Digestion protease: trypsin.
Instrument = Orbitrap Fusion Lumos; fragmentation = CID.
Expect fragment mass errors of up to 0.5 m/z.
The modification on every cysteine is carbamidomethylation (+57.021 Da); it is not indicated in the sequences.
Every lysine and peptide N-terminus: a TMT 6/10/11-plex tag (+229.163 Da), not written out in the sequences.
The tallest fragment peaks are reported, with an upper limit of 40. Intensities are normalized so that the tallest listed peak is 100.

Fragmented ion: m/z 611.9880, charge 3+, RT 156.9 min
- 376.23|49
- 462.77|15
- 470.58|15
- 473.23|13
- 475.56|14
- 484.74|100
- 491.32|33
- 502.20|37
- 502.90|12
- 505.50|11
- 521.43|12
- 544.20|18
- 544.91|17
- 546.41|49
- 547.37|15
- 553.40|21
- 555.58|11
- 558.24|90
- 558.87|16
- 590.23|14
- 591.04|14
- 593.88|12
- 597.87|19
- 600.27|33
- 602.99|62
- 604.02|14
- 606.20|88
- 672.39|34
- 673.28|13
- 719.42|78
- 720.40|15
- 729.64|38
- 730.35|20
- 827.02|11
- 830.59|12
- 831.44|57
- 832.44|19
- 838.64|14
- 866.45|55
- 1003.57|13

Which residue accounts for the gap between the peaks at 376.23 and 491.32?
The difference is 115.09, which corresponds to aspartate (D), residue mass 115.03.

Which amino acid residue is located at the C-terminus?
Lysine (K).

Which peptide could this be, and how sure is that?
{"DFNPQHFLDDK": "99%"}

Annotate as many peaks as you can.
376.23 → y1
473.23 → y2-H2O
484.74 → b6 2+
491.32 → y2
502.20 → y6 2+
558.24 → b7 2+
719.42 → y4
720.40 → y4 M+1
729.64 → b10 2+
831.44 → b5
832.44 → b5 M+1
866.45 → y5
1003.57 → y6

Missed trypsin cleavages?
No missed cleavages.